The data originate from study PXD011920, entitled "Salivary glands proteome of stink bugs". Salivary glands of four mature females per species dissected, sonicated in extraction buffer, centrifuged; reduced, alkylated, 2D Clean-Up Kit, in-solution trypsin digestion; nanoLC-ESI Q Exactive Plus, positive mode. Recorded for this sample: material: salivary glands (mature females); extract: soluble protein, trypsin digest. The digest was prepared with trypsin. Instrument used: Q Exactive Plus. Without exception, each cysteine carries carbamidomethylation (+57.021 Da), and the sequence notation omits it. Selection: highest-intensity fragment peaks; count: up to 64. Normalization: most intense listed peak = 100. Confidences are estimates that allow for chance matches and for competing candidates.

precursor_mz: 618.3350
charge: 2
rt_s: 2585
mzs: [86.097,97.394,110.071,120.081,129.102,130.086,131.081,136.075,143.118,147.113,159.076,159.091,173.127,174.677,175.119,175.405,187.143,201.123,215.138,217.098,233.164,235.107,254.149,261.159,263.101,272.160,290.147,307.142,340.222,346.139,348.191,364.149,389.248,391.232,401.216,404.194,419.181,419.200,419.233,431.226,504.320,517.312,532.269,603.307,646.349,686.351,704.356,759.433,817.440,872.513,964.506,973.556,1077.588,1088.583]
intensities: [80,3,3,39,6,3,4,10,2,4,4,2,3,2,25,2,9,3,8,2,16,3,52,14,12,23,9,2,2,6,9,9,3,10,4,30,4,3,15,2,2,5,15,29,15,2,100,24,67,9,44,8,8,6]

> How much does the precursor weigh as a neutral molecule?
Result 1234.655 Da; calc: (m/z − 1.00728) × 2.

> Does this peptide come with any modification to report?
The answer is no.

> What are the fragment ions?
- immonium L/I, 86.097
- immonium F, 120.081
- a2, 131.081
- b2, 159.076
- internal-SL-CO, 173.127
- y1, 175.119
- internal-IT-CO, 187.143
- internal-SL, 201.123
- internal-IT, 215.138
- internal-LF-CO, 233.164
- b3-H2O, 254.149
- internal-LF, 261.159
- b3, 272.160
- y2, 290.147
- internal-SLF, 348.191
- a4, 391.232
- b4-H2O, 401.216
- b4, 419.233
- y4, 532.269
- y5, 603.307
- y6-H2O, 686.351
- y6, 704.356
- y7, 817.440
- y8, 964.506
- y9, 1077.588

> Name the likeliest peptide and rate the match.
1) ASLFITAIEDR, probability 99%

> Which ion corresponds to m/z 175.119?
At m/z 175.119: y1, corresponding to the last residue (R), charge 1+.